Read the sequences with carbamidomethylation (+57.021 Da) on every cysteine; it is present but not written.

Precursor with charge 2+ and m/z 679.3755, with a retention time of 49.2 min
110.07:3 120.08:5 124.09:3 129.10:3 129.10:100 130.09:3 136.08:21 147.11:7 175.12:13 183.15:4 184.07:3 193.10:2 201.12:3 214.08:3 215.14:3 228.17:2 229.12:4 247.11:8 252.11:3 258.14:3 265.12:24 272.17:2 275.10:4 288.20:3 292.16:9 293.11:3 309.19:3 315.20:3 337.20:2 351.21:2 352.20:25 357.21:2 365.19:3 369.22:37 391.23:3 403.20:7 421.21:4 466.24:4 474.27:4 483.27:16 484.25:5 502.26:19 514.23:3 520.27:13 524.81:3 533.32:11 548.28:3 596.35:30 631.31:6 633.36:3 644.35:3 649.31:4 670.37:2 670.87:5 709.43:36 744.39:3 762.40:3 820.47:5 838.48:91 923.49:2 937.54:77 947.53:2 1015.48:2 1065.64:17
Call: EYKVEILNPPR 0.99
Chemical formula: C62H100N16O18
Calculated mass: 1356.7402 Da
Error: -2.7 ppm
Share of listed intensity explained: 73%
Bonds covered: 9 of 10
Source protein: Ubiquitin-like domain-containing CTD phosphatase 1 (UBLCP1, Q8WVY7)
Organism: Homo sapiens
Stretches of unproven order: E1-Y2
Peak labels:
* 136.08 = immonium Y
* 175.12 = y1
* 201.12 = internal VE-CO
* 228.17 = internal KV
* 229.12 = internal VE
* 265.12 = a2
* 272.17 = y2
* 275.10 = b2-H2O
* 292.16 = internal YK
* 293.11 = b2
* 351.21 = y3-H2O
* 352.20 = y3-NH3
* 357.21 = internal KVE
* 369.22 = y3
* 391.23 = internal YKV
* 403.20 = b3-H2O
* 421.21 = b3
* 466.24 = y4-NH3
* 483.27 = y4
* 502.26 = b4-H2O
* 520.27 = b4
* 524.81 = y9-NH3++
* 533.32 = y9++
* 596.35 = y5
* 631.31 = b5-H2O
* 649.31 = b5
* 670.37 = precursor-H2O++
* 670.87 = precursor-NH3++
* 709.43 = y6
* 744.39 = b6-H2O
* 762.40 = b6
* 820.47 = y7-H2O
* 838.48 = y7
* 937.54 = y8
* 1065.64 = y9

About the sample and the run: The sample originates from Homo sapiens. Experimental condition: clinical group: histologically normal; time: adult; material: CD8+ T cells; extract: SDS-PAGE gel protein fractionation; method: gel fractionation, LTQ Orbitrap Elite; fraction: 16. The protease here was trypsin. How were the ions fragmented? By HCD.